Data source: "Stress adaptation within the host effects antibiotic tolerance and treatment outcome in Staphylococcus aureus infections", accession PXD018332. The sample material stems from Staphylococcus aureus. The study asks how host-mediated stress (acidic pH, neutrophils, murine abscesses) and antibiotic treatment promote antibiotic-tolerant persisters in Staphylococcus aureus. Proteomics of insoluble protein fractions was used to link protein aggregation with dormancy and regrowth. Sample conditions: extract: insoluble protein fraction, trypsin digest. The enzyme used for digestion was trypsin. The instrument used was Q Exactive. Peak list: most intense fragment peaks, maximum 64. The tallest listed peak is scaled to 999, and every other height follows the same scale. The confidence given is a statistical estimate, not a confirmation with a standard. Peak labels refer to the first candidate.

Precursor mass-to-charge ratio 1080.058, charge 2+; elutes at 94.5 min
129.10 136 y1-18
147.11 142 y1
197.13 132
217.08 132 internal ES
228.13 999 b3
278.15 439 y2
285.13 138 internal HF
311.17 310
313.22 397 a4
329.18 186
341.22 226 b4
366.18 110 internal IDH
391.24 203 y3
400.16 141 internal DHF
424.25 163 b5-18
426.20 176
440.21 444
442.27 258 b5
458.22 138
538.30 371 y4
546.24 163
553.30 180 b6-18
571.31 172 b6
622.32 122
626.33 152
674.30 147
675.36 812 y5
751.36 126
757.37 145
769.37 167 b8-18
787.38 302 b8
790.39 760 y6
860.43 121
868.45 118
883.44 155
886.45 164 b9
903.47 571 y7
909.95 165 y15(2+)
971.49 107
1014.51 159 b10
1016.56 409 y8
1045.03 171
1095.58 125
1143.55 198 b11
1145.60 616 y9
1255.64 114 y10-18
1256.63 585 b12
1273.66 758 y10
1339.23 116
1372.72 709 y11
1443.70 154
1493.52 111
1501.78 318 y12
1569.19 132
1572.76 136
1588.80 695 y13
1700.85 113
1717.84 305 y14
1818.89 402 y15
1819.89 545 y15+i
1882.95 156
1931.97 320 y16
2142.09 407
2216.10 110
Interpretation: AGVITESEVQEIIDHFIMK 0.99
PTMs: none
Elemental formula: C96H155N23O31S
Calculated mass: 2158.0980 Da
Bonds covered: 16 of 18
Neutral mass: 2158.101 Da